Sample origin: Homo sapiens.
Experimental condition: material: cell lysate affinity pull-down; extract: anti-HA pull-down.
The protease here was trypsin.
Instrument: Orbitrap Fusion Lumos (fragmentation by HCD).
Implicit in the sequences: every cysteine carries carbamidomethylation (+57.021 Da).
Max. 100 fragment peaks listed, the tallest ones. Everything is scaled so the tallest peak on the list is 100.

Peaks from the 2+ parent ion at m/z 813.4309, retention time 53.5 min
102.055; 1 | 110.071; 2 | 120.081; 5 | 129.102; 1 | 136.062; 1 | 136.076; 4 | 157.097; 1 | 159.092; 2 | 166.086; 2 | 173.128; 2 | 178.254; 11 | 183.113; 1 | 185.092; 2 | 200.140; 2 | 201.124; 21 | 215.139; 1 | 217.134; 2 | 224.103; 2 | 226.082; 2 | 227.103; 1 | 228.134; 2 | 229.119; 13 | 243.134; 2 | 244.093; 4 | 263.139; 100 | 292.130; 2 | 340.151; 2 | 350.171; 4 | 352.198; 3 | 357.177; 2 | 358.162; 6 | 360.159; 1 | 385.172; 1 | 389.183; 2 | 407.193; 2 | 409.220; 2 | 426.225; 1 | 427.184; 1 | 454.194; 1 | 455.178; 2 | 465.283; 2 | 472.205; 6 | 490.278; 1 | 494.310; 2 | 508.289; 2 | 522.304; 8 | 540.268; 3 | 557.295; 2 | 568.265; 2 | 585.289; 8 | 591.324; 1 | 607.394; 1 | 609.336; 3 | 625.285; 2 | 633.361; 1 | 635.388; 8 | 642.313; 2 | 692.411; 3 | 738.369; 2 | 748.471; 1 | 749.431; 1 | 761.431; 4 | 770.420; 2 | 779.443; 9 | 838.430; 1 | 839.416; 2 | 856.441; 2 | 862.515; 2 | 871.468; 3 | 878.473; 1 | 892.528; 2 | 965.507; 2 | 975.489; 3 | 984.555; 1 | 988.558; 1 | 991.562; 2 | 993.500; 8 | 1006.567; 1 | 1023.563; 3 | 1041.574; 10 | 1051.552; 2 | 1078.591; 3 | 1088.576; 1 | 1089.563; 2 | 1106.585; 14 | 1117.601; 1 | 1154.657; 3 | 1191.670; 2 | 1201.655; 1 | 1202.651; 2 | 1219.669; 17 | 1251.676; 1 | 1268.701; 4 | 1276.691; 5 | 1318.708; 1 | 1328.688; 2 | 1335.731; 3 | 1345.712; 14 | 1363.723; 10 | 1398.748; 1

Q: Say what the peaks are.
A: 166.086 (y1); 263.139 (y2); 350.171 (y3); 407.193 (y4); 633.361 (y6); 770.420 (y7); 871.468 (y8); 984.555 (y9); 1041.574 (y10); 1154.657 (y11); 1268.701 (y12); 229.119 (b2); 358.162 (b3); 472.205 (b4); 585.289 (b5); 642.313 (b6); 856.441 (b8); 993.500 (b9); 1106.585 (b10); 1219.669 (b11); 1276.691 (b12); 1363.723 (b13); 389.183 (y4-H2O); 1023.563 (y10-H2O); 1251.676 (y12-NH3); 340.151 (b3-H2O); 454.194 (b4-H2O); 455.178 (b4-NH3); 568.265 (b5-NH3); 625.285 (b6-NH3); 738.369 (b7-NH3); 838.430 (b8-H2O); 839.416 (b8-NH3); 975.489 (b9-H2O); 1088.576 (b10-H2O); 1089.563 (b10-NH3); 1201.655 (b11-H2O); 1202.651 (b11-NH3); 1345.712 (b13-H2O); 201.124 (a2); 557.295 (a5); 965.507 (a9); 1078.591 (a10); 1191.670 (a11); 1335.731 (a13); 157.097 (internal SP-CO); 185.092 (internal SP); 200.140 (internal NL-CO); 215.139 (internal LT); 226.082 (internal EN-H2O); 228.134 (internal NL); 243.134 (internal LE); 244.093 (internal EN); 352.198 (internal LTH); 357.177 (internal LEN); 409.220 (internal GLTH); 465.283 (internal LTHL); 102.055 (E immonium); 110.071 (H immonium); 120.081 (F immonium)

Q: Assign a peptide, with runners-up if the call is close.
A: DLENLGLTHLIGSPF (99%)

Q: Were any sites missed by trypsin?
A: The peptide contains none.

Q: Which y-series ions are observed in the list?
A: y1, y2, y3, y4, y6, y7, y8, y9, y10, y11 and y12.